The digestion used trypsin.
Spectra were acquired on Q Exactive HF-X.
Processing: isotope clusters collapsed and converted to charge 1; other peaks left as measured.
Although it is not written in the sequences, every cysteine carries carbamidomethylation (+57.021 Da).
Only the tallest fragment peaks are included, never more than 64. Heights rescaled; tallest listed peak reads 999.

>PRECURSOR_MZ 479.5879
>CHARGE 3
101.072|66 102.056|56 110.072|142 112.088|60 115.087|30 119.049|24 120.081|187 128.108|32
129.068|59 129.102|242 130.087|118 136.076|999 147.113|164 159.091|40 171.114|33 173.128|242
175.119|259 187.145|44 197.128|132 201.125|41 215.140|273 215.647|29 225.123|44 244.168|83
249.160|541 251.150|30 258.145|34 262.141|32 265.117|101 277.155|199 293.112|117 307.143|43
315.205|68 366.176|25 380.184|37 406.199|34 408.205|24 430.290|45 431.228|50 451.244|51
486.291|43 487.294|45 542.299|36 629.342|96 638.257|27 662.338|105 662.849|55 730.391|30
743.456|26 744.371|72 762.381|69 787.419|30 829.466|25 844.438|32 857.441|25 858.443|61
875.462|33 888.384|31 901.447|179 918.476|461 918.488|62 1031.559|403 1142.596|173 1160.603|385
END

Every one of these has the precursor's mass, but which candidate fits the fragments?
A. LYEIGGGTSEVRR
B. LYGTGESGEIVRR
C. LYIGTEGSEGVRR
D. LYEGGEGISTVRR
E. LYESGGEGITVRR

Answer: A (LYEIGGGTSEVRR). A count of matched b and y ions gives 10 for A, 6 for B, 6 for C, 8 for D and 8 for E.

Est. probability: 99%
Fragment matches:
- 175.119: y1
- 430.290: y3
- 215.647: y3 2+
- 431.228: y8 2+
- 918.476: y9
- 1031.559: y10
- 1160.603: y11
- 662.338: y12 2+
- 277.155: b2
- 406.199: b3
- 542.299: y4-NH3
- 629.342: y5-NH3
- 730.391: y6-NH3
- 844.438: y8-NH3
- 901.447: y9-NH3
- 1142.596: y11-H2O
- 249.160: a2
- 171.114: IG internal
- 265.117: YE-CO internal
- 293.112: YE internal
- 102.056: imm(E)
- 112.088: imm(R-NH3)
- 136.076: imm(Y)